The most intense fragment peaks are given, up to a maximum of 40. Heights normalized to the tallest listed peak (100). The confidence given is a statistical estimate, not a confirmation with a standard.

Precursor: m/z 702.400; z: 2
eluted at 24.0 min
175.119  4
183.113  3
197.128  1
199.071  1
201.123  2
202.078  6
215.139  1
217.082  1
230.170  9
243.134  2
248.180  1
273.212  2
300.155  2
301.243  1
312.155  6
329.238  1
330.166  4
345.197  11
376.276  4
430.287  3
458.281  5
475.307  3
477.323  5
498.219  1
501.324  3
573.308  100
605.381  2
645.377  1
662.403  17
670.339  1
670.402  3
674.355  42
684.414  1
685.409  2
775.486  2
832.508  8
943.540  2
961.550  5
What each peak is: y1 = 376.276 | y2 = 477.323 | y3 = 605.381 | y4 = 662.403 | y5 = 775.486 | y6 = 832.508 | y7 = 961.550 | b2 = 201.123 | b3 = 330.166 | y4-NH3 = 645.377 | y7-H2O = 943.540 | b2-H2O = 183.113 | b3-H2O = 312.155 | int(IEG) = 300.155 | cleaved tag = 230.170
Call: LSEIEGIGQTK[TMT6plex]
Estimated probability: 0.99
Share of listed intensity explained: 27%; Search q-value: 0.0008; Observed mass: 1402.785 Da

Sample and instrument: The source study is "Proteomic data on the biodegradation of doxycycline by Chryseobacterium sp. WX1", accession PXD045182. This one is from Chryseobacterium sp. P567. Sample conditions: strain: WX1; material: cells; time: 24 h; medium: doxycycline degradation medium. Protein cleavage by trypsin. The measurements used Orbitrap Exploris 480 as the mass spectrometer and HCD for fragmentation.